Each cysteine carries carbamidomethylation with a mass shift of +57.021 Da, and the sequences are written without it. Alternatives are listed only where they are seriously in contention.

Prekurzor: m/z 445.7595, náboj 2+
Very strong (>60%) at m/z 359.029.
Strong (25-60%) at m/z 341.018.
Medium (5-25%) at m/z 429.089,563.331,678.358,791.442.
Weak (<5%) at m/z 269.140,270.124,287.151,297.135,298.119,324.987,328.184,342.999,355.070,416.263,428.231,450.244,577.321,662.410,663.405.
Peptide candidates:
1. VLDFGIAR	0.99
Modifications: none
Calculated monoisotopic mass: 889.5022 Da
Explained intensity: 18%
Bonds covered: 4 of 7
Observed mass: 889.504 Da
Residues the ladder does not order: G5-R8
Fragment matches:
- 328.18: b3
- 416.26: y4
- 563.33: y5
- 678.36: y6
- 791.44: y7

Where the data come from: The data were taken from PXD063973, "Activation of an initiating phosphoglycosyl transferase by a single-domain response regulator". Source organism: Myxococcus xanthus DK 1622. Sample details: strain: DK1622 background; material: cells. Enzyme: trypsin. MS instrument: Orbitrap Exploris 480 | fragmentation: HCD.